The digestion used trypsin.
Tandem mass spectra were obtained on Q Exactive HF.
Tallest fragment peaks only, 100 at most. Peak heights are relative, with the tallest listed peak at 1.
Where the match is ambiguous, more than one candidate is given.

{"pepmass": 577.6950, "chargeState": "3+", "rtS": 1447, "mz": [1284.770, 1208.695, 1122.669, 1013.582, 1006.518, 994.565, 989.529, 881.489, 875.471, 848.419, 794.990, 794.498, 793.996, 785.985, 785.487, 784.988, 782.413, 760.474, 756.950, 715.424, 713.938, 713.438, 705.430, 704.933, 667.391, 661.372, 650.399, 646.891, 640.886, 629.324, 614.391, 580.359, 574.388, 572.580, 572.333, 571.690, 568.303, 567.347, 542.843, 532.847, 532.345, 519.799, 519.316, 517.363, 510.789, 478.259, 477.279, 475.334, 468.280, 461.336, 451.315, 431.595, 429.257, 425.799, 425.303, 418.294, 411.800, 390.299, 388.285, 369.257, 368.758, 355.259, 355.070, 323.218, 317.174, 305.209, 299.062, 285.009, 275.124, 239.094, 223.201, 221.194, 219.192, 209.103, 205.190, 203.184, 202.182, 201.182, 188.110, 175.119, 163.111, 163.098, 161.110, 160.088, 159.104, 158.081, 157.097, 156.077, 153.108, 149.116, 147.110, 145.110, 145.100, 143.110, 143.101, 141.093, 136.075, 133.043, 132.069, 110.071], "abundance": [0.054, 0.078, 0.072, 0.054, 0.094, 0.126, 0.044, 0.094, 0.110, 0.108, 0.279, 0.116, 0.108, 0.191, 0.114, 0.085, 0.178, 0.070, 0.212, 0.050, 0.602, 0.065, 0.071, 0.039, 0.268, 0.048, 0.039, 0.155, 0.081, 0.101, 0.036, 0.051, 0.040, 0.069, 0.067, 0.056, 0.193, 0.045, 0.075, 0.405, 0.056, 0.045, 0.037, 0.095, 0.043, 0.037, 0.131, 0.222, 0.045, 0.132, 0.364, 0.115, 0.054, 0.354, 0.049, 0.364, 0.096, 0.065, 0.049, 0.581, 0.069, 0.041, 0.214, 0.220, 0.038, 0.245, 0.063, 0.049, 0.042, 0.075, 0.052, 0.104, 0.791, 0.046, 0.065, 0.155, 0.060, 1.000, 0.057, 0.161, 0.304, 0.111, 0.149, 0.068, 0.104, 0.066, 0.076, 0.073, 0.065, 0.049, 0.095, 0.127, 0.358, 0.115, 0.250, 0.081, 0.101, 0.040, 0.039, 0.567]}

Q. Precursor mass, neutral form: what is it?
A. With 1.00728 as the proton mass, (m/z − 1.00728) × 3 = 1730.063 Da.

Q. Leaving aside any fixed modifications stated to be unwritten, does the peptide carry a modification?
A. Yes - an iTRAQ 8-plex tag on the N-terminus, an iTRAQ 8-plex tag on K1 and an iTRAQ 8-plex tag on K7.

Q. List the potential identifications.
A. (+304.21)-K(+304.21)LVDSEK(+304.21)
Certainty: near certain

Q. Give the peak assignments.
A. intact tag 305.209, b1²⁺ 369.257, b2²⁺ 425.799, y1 451.315, b3²⁺ 475.334, b4²⁺ 532.847, p-H2O³⁺ 571.690, y2 580.359, b6²⁺ 640.886, y3 667.391, y4 782.413, y5 881.489, y6 994.565

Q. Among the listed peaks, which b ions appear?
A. b1, b2, b3, b4 and b6.

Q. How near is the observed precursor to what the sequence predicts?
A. Error -4.3 ppm vs. calculated m/z 577.6975.